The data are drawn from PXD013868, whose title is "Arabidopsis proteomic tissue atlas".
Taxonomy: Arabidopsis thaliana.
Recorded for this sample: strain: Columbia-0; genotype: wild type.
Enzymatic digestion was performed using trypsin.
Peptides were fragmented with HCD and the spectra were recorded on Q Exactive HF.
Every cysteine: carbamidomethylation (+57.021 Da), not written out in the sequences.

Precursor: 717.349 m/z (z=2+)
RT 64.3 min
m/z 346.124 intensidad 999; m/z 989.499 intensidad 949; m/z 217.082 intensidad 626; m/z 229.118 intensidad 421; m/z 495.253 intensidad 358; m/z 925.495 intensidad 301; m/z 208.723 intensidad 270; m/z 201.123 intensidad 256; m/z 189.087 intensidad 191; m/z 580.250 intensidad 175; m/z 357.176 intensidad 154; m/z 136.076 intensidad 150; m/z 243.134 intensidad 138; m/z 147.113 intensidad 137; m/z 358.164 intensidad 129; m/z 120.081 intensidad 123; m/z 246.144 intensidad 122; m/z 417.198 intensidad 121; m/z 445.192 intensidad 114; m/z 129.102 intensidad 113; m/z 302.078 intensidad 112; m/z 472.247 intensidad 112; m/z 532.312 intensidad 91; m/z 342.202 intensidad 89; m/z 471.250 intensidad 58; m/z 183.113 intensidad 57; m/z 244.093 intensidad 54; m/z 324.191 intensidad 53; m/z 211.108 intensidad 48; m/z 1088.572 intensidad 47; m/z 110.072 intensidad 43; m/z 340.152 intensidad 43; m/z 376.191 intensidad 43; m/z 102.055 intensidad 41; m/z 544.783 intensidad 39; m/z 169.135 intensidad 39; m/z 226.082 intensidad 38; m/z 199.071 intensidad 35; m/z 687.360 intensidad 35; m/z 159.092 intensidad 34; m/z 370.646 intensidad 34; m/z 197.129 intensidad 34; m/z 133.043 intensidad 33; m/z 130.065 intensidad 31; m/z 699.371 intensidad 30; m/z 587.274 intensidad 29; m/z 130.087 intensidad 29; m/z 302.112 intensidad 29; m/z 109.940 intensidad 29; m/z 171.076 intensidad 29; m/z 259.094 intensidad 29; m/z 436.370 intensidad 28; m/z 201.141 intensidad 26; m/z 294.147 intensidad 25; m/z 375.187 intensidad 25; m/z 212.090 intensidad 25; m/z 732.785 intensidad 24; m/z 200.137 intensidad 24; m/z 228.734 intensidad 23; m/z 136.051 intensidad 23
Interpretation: SEEVPVM(ox)EEQLK
Probability correct: 0.75
Peak annotations: 102.055 Imm-E; 129.102 y1-H2O; 130.087 y1-NH3; 147.113 y1; 169.135 int VP-CO; 189.087 a2; 197.129 int VP; 199.071 b2-H2O; 201.123 int EV-CO; 211.108 int EV-H2O; 217.082 b2; 229.118 int EV; 259.094 int EE; 340.152 int EEV-H2O; 346.124 b3; 358.164 int EEV; 417.198 a4; 445.192 b4; 495.253 y8++; 544.783 y9++; 925.495 y8-CH4SO; 989.499 y8; 1088.572 y9